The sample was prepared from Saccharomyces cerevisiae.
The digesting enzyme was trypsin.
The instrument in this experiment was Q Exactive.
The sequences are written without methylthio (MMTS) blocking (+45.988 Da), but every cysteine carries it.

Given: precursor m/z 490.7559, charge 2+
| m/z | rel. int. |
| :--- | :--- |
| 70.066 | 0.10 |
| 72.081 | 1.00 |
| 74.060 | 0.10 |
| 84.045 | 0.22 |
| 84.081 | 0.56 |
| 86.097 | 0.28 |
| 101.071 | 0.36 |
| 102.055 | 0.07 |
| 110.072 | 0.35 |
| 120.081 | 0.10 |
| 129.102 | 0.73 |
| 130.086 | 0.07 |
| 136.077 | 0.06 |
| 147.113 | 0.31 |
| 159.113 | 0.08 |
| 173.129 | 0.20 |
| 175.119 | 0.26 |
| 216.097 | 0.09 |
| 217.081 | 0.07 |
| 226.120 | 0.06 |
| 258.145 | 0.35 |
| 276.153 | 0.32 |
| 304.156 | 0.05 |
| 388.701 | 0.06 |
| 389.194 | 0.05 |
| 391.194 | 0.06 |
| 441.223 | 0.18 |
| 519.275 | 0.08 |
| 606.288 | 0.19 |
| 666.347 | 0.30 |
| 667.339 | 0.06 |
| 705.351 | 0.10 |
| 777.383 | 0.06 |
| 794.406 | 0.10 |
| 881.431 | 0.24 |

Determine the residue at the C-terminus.
K, lysine.

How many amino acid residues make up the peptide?
A total of 8 residues.

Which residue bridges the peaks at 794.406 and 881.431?
The interval measures 87.025 and matches serine (S), residue mass 87.032.

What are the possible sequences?
1. VSQFKDEK (0.99)

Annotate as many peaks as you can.
72.081: imm(V) | 129.102: y1-H2O+ | 84.081: imm(K-NH3) | 101.071: imm(Q) | 258.145: y2-H2O+ | 276.153: y2+ | 147.113: y1+ | 666.347: y5+ | 881.431: y7+ | 84.045: imm(E-H2O) | 441.223: y7++ | 794.406: y6+ | 120.081: imm(F) | 705.351: b6+ | 216.097: internal-SQ | 159.113: a2+ | 519.275: y4+ | 130.086: y1-NH3+ | 102.055: imm(E) | 391.194: internal-FKD | 388.701: y6-H2O++ | 777.383: y6-NH3+ | 389.194: y6-NH3++